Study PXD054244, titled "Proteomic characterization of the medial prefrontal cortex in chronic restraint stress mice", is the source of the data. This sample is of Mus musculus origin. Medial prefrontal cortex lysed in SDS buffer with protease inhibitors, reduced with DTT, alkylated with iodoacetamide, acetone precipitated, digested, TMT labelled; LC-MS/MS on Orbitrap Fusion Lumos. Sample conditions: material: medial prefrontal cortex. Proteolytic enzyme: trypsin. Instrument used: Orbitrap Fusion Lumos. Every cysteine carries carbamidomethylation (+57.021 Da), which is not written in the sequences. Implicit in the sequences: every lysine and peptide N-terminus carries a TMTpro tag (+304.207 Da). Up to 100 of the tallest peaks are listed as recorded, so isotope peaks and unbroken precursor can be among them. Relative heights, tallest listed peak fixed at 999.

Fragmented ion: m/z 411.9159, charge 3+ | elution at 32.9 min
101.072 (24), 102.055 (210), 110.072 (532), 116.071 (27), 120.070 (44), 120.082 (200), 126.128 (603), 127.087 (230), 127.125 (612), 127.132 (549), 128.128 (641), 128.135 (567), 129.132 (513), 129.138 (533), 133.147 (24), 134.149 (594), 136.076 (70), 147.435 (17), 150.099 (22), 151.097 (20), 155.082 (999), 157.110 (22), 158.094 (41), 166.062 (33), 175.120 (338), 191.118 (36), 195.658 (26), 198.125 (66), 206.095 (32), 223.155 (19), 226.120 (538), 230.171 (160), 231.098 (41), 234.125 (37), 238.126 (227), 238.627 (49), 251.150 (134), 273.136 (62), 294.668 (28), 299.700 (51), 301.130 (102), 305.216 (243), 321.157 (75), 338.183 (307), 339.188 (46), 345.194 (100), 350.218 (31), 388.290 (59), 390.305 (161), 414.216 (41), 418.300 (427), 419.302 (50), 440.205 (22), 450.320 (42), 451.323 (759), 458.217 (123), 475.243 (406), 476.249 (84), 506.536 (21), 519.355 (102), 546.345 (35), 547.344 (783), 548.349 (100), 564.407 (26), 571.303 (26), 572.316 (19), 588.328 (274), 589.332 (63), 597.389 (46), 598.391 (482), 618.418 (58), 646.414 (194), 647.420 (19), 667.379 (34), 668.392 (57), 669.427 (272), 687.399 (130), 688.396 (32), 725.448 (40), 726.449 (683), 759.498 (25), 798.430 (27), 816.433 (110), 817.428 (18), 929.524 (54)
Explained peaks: 175.120 -> y1 +R, 338.183 -> y2 +Y, 475.243 -> y3 +H, 238.126 -> y3²⁺, 588.328 -> y4 +L, 294.668 -> y4²⁺, 687.399 -> y5 +V, 816.433 -> y6 +E, 418.300 -> b1 +L, 547.344 -> b2 +E, 646.414 -> b3 +V, 759.498 -> b4 +L, 157.110 -> y1-H2O, 158.094 -> y1-NH3, 321.157 -> y2-NH3, 458.217 -> y3-NH3, 571.303 -> y4-NH3, 798.430 -> y6-H2O, 390.305 -> a1, 618.418 -> a3, 223.155 -> internal LH-CO, 251.150 -> internal LH, 273.136 -> internal HY-CO, 301.130 -> internal HY, 350.218 -> internal VLH, 414.216 -> internal LHY, 102.055 -> imm E, 110.072 -> imm H, 136.076 -> imm Y, 305.216 -> cleaved tag, 126.128 -> reporter, 127.125 -> reporter, 127.132 -> reporter, 128.128 -> reporter, 128.135 -> reporter, 129.132 -> reporter, 129.138 -> reporter, 133.147 -> reporter, 134.149 -> reporter, 238.627 -> y3²⁺ isotope, 339.188 -> y2 isotope, 419.302 -> b1 isotope, 476.249 -> y3 isotope, 548.349 -> b2 isotope, 589.332 -> y4 isotope, 647.420 -> b3 isotope
Best candidate: LEVLHYR (prob. 0.99)
Modified residues: only the fixed ones
Theoretical neutral mass: 1232.7202 Da
Explained intensity: 65%
Cleavages seen: 6 of 6
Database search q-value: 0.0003
Source protein: Sphingomyelin phosphodiesterase 4 (Smpd4, Q6ZPR5)
Species: Mus musculus
Order taken from the database: none